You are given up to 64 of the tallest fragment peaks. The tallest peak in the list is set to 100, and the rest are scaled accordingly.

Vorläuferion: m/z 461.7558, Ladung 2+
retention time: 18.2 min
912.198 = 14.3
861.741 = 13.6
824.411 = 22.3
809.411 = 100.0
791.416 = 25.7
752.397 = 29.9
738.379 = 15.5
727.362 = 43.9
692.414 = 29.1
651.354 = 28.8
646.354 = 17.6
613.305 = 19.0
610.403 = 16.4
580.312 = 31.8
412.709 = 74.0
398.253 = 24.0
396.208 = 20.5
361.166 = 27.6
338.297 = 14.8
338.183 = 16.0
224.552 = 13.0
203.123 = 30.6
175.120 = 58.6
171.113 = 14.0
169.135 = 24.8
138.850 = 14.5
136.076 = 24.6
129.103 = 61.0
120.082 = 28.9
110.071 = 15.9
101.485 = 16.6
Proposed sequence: IGTAEIYR (confident)
Elemental formula: C41H67N11O13; Theoretical neutral mass: 921.4920 Da; Precursor mass error: +5.5 ppm; Share of listed intensity explained: 39%; Bond coverage: 6 of 7; Protein match: Acetoacetyl-CoA synthetase (SAMN02745219_00774, A0A1M6CVI3); Observed mass: 921.497 Da
Labelled peaks:
imm(Y): 136.076
b2: 171.113
y1: 175.120
y2: 338.183
y7-H2O 2+: 396.208
y4: 580.312
y5: 651.354
y6: 752.397
y7-H2O: 791.416
y7: 809.411

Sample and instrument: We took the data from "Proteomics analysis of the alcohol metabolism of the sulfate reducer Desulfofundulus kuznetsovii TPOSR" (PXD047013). Organism of origin: Desulfofundulus sp. TPOSR. Proteins were cut into peptides with trypsin. Setup: Orbitrap Exploris 480, HCD.